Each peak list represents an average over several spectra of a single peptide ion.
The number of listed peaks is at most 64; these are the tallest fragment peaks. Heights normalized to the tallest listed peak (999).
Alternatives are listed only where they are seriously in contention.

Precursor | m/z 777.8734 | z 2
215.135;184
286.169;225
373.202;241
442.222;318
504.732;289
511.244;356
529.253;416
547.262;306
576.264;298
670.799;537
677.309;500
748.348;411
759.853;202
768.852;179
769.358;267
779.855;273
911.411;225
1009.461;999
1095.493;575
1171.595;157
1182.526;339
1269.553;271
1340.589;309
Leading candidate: TIASSSPYATAQDSR
Assignment confidence: 0.99
Could also be: none close
Mods: none
Explained intensity: 75%
Fragment ions: 1095.493 (y10); 670.799 (y13++); 677.309 (y6); 529.253 (b6-H2O); 748.348 (y7); 1182.526 (y11); 442.222 (b5-H2O); 1340.589 (y13); 547.262 (b6); 576.264 (y5); 504.732 (y9++); 1269.553 (y12); 769.358 (parent-NH3++); 373.202 (b4); 286.169 (b3); 911.411 (y8); 215.135 (b2); 768.852 (parent-H2O++)

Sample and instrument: Species sampled: Zea mays. Fragmented by CID.